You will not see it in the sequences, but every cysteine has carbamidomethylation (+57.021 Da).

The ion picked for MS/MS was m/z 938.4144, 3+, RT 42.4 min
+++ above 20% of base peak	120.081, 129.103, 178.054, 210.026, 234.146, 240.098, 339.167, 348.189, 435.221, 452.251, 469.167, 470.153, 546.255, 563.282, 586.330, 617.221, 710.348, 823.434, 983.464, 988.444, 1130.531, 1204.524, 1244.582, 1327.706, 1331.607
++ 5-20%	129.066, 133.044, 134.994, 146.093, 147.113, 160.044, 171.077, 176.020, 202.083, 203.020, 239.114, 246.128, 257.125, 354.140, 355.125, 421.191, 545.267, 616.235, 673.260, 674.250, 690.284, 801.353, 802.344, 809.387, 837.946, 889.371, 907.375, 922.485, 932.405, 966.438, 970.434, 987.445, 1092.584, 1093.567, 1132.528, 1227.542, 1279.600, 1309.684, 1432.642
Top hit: QQDDFGKSVTDCTSNFCLFQSNSK [99%]
PTMs: only the fixed ones
Calculated mass: 2812.2069 Da
Error: +5.2 ppm
Source protein: Serotransferrin (TF, Q29443)
Neutral mass: 2812.221 Da
Peak identities:
147.113  y1
234.146  y2
348.189  y3
435.221  y4
563.282  y5
710.348  y6
823.434  y7
983.464  y8
1130.531  y9
1244.582  y10
1331.607  y11
1432.642  y12
257.125  b2
129.103  y1-H2O
545.267  y5-H2O
546.255  y5-NH3
966.438  y8-NH3
1227.542  y10-NH3
239.114  b2-H2O
240.098  b2-NH3
354.140  b3-H2O
355.125  b3-NH3
469.167  b4-H2O
470.153  b4-NH3
616.235  b5-H2O
617.221  b5-NH3
673.260  b6-H2O
674.250  b6-NH3
801.353  b7-H2O
802.344  b7-NH3
889.371  b8-NH3
987.445  b9-H2O
988.444  b9-NH3
1204.524  b11-NH3
907.375  b16-NH3++
932.405  p-H2O+++
202.083  internal SN
421.191  internal FCL
120.081  immonium F
133.044  immonium C(cam)

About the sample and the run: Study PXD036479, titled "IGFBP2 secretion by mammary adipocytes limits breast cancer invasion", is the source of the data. This one is from Homo sapiens. The sample: material: conditioned medium; extract: GFP-trap immunoprecipitation after DTBP cross-linking. Protease for the digest: trypsin. Mass spectrometer Q Exactive HF, fragmentation HCD.